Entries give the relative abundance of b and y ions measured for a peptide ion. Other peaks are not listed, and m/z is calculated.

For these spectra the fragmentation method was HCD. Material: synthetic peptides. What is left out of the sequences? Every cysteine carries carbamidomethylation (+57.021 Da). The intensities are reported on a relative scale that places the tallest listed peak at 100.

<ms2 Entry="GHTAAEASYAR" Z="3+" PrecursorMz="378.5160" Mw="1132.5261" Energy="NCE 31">
<mz>175.119 195.088 205.113 246.156 248.629 296.135 367.172 409.219 438.210 496.251 567.289 638.289</mz>
<I>62 46 3 72 2 34 30 67 48 100 44 7</I>
<ion>"y1" "b2" "y3++" "y2" "y4++" "b3" "b4" "y3" "b5" "y4" "y5" "b7"</ion>
</ms2>

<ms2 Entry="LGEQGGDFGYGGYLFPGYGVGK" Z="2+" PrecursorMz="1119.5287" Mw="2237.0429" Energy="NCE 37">
<mz>147.113 171.113 204.134 300.155 303.203 360.224 428.214 485.235 523.287 542.257 580.309 657.284 677.362 824.430 937.514 1157.599 1214.620 1434.705</mz>
<I>4 8 21 7 8 25 3 2 12 1 12 3 100 16 3 1 3 1</I>
<ion>"y1" "b2" "y2" "b3" "y3" "y4" "b4" "b5" "y5" "b6" "y6" "b7" "y7" "y8" "y9" "y11" "y12" "y14"</ion>
</ms2>

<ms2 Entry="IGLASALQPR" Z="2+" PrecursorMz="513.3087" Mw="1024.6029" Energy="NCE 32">
<mz>171.113 175.119 272.172 284.197 336.195 355.234 400.230 513.314 584.352 671.383 742.421 855.505 912.526</mz>
<I>26 2 20 27 1 5 16 32 27 100 87 13 49</I>
<ion>"b2" "y1" "y2" "b3" "y6++" "b4" "y3" "y4" "y5" "y6" "y7" "y8" "y9"</ion>
</ms2>

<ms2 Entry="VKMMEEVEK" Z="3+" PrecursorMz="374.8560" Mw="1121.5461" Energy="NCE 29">
<mz>147.113 188.116 228.171 276.155 359.211 375.224 490.252 504.266 512.246 619.294 633.309 748.337 764.349 895.390</mz>
<I>100 3 24 65 26 95 5 44 28 5 35 11 45 42</I>
<ion>"y1" "y3++" "b2" "y2" "b3" "y3" "b4" "y4" "y8++" "b5" "y5" "b6" "y6" "y7"</ion>
</ms2>

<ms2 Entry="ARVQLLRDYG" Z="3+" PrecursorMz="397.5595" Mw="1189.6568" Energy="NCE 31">
<mz>228.146 239.103 327.214 419.275 455.272 476.788 510.231 558.320 560.317 568.357 623.315 736.399</mz>
<I>35 4 25 9 89 86 59 5 4 28 100 33</I>
<ion>"b2" "y2" "b3" "b7++" "b4" "b8++" "y4" "b9++" "y9++" "b5" "y5" "y6"</ion>
</ms2>

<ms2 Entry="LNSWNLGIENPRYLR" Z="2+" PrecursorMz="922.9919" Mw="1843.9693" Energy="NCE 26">
<mz>175.119 228.134 288.203 315.166 451.266 559.309 615.289 615.851 672.873 704.420 728.373 765.912 809.428 818.463 866.450 947.506 1027.521 1117.611 1230.695 1394.718</mz>
<I>100 22 9 26 35 13 9 17 9 39 22 35 48 91 17 9 17 22 9 9</I>
<ion>"y1" "b2" "y2" "b3" "y3" "y9++" "b5" "y10++" "y11++" "y5" "b6" "y12++" "y13++" "y6" "y14++" "y7" "b9" "y9" "y10" "b12"</ion>
</ms2>

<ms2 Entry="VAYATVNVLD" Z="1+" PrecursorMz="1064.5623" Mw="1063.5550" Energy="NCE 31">
<mz>171.113 247.129 334.176 346.197 405.213 506.261 605.329 719.372 818.441</mz>
<I>20 9 100 5 52 64 32 66 57</I>
<ion>"b2" "y2" "b3" "y3" "b4" "b5" "b6" "b7" "b8"</ion>
</ms2>

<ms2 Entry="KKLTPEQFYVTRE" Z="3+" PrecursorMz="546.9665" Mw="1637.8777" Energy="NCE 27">
<mz>129.102 148.060 252.642 257.197 284.694 304.162 334.174 349.216 370.281 405.209 407.708 413.245 471.329 471.738 486.779 504.278 568.311 584.785 617.845 635.309 667.341 697.424 746.420 755.899 814.409 825.483 942.468 972.551 1135.615</mz>
<I>7 3 4 3 2 4 16 13 4 41 9 39 14 6 32 84 13 13 5 5 100 14 2 4 59 19 9 9 1</I>
<ion>"b2++" "y1" "y4++" "b2" "b5++" "y2" "y5++" "b6++" "b3" "y3" "y6++" "b7++" "b4" "y7++" "b8++" "y4" "b9++" "y9++" "b10++" "y10++" "y5" "b6" "b12++" "y12++" "y6" "b7" "y7" "b8" "b9"</ion>
</ms2>

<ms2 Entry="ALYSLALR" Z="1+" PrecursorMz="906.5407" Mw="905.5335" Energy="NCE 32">
<mz>175.119 185.128 435.224 548.308 619.345 732.429</mz>
<I>100 11 22 15 50 21</I>
<ion>"y1" "b2" "b4" "b5" "b6" "b7"</ion>
</ms2>

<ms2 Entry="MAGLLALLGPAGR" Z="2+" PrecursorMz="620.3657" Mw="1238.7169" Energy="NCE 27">
<mz>175.119 203.085 232.140 260.106 373.190 400.230 457.252 486.274 557.312 570.336 670.396 683.420 754.457 783.480 840.501 867.541 980.625 1037.647 1108.684</mz>
<I>1 10 2 24 20 24 100 11 18 52 22 41 73 8 2 52 3 13 4</I>
<ion>"y1" "b2" "y2" "b3" "b4" "y4" "y5" "b5" "b6" "y6" "b7" "y7" "y8" "b8" "b9" "y9" "y10" "y11" "y12"</ion>
</ms2>

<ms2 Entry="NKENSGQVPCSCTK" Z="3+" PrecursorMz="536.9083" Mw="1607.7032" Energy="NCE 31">
<mz>243.145 287.135 315.646 376.657 379.675 408.191 426.191 429.209 486.231 495.223 573.263 630.284 655.254 752.307 758.343 851.375 857.411</mz>
<I>2 1 4 52 9 2 3 2 2 7 2 7 11 100 37 5 6</I>
<ion>"b2" "b5++" "b6++" "y6++" "b7++" "y3" "y7++" "b8++" "b4" "y4" "b5" "b6" "y5" "y6" "b7" "y7" "b8"</ion>
</ms2>